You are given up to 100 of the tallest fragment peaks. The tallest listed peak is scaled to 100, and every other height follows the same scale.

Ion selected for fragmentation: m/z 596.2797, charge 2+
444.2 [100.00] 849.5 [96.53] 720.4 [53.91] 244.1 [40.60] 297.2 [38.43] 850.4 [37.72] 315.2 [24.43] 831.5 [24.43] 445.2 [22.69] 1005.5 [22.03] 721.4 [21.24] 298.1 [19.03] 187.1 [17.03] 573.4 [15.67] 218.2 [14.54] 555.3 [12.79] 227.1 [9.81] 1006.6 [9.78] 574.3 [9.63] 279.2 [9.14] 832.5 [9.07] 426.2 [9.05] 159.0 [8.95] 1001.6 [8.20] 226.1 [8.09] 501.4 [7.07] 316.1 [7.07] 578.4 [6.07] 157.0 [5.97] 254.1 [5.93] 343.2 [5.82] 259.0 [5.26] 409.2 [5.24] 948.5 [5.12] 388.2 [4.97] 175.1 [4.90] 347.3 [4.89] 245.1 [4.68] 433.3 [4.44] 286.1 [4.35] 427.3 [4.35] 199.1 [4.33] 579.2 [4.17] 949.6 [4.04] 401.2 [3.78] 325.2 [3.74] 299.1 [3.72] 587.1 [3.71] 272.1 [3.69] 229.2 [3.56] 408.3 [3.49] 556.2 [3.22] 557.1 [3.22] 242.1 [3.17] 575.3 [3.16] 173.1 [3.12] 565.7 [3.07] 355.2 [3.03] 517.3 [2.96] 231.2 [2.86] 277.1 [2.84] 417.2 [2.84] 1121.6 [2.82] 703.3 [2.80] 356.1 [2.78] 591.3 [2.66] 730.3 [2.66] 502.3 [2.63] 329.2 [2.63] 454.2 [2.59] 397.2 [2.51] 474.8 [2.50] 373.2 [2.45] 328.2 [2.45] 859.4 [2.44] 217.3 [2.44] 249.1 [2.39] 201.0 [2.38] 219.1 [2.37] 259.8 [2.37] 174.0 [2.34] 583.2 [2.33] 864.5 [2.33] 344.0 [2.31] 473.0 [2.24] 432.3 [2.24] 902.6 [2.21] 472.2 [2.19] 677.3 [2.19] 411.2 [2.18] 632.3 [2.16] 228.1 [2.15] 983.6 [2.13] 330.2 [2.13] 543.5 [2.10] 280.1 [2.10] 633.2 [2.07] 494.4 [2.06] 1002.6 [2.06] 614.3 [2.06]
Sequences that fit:
  ADGVEFEPEAK (confidence 0.99)
Modified residues: none
Formula: C52H78N12O20
Theoretical neutral mass: 1190.5455 Da
Precursor mass error: -0.6 ppm
Share of listed intensity explained: 65%
Backbone bonds with an ion: 8 of 10
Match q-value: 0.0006
Observed mass: 1190.545 Da
Peak labels:
187.1  b2
218.2  y2
226.1  b3-H2O
227.1  b3-NH3
244.1  b3
315.2  a4
325.2  b4-H2O
343.2  b4
347.3  y3
426.2  y4-H2O
444.2  y4
445.2  y4 isotope
454.2  b5-H2O
472.2  b5
555.3  y5-H2O
556.2  y5-H2O isotope
573.4  y5
720.4  y6
721.4  y6 isotope
730.3  b7-H2O
831.5  y7-H2O
832.5  y7-H2O isotope
849.5  y7
850.4  y7 isotope
948.5  y8
1005.5  y9
1006.6  y9 isotope

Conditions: The sample: organism: enrichment culture (Acetobacterium wieringae and Comamonas sp.); material: cells; medium: H2/bicarbonate minimal medium; treatment: isoprene; time: 10 days. The protease used was trypsin. Tandem mass spectra were obtained on Orbitrap Fusion Lumos by means of HCD fragmentation. Low-resolution MS/MS; allow 0.5 m/z on fragment masses.